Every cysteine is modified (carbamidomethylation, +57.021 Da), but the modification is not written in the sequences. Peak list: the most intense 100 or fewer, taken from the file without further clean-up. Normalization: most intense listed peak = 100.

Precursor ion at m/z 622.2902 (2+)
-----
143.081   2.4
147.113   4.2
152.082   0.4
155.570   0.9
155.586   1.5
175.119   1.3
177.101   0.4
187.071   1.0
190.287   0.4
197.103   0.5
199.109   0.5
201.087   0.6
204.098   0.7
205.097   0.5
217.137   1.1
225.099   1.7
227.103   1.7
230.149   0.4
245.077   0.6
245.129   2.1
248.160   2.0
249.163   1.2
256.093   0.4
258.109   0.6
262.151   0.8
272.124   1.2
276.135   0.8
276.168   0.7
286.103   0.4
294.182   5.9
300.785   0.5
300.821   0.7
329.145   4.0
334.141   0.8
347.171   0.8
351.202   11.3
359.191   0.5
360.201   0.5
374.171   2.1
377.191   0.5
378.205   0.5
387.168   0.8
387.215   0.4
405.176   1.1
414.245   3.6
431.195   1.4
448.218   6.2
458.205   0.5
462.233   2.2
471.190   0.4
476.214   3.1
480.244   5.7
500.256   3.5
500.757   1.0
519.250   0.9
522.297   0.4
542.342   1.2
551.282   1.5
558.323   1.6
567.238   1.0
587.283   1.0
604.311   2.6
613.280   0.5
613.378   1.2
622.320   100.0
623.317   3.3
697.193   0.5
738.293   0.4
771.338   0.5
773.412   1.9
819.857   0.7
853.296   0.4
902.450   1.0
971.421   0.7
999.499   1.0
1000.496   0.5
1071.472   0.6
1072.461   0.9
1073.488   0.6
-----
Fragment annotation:
  175.119 y_1
  414.245 y_4
  542.342 y_5
  613.378 y_6
  773.412 y_7
  902.450 y_8
  999.499 y_9
  500.256 y_9 2+
  245.077 b_2
  613.280 prec-H2O 2+
  500.757 y_9 2+ isotope
  1000.496 y_9 isotope
Possible peptides:
- EDPECAKPAAR	99%
Formula: C50H82N16O19S | Precursor error: -0.4 ppm | Intensity explained: 8% | Backbone bonds with an ion: 7 of 10 | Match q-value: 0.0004 | Neutral mass: 1242.566 Da | Order not fixed by the main ion series: E1-D2, P8-A10

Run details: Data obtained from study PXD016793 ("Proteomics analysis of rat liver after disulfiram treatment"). The sample was sourced from Rattus norvegicus. Conditions of this sample: strain: Sprague-Dawley; material: liver; treatment: none (standard diet alone); dose: 0 mg/kg body weight; medium: standard diet; time: 12 weeks. The digestion used trypsin. The peptide ions were fragmented by HCD; the mass spectrometer was Q Exactive.